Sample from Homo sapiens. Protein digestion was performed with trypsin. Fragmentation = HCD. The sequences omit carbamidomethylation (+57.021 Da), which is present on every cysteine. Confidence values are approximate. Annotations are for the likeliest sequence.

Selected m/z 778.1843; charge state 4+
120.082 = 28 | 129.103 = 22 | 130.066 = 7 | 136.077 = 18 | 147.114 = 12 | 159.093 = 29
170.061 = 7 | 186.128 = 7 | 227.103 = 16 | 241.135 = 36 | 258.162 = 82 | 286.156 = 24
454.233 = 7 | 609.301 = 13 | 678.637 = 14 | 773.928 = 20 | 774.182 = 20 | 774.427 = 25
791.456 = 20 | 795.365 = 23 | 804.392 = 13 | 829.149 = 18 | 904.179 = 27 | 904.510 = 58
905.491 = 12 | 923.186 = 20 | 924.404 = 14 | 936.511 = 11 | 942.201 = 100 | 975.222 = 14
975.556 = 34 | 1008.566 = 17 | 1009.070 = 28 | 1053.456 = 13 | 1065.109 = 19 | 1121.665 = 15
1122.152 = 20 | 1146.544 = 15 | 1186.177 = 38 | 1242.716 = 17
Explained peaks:
y1+ +K: 147.114
y19++: 1008.566
y20++ +I: 1065.109
y21++ +L: 1121.665
y22++ +E: 1186.177
y23++ +I: 1242.716
y25+++ +PE: 904.179
y26+++ +G: 923.186
y27+++ +G: 942.201
y28+++ +V: 975.222
b2+ +WV: 286.156
y1-H2O+: 129.103
y2-NH3++: 130.066
a2+: 258.162
precursor-NH3++++: 773.928
internal PE: 227.103
imm(F): 120.082
imm(W): 159.093
precursor-NH3++++ M+1: 774.182
precursor-NH3++++ M+2: 774.427
y25+++ M+1: 904.510
y28+++ M+1: 975.556
y19++ M+1: 1009.070
Leading candidate: WVGGPEIELIAIATGGRIVPRFSELTAEK (prob. 0.90)
Mods: none | Formula: C142H229N37O41 | Calculated monoisotopic mass: 3108.6972 Da | Precursor error: +3.5 ppm | Intensity explained: 72% | Protein match: T-complex protein 1 subunit epsilon (CCT5, P48643) | Neutral mass: 3108.708 Da | Residues whose order the peaks leave open: P5-E6, A11-E28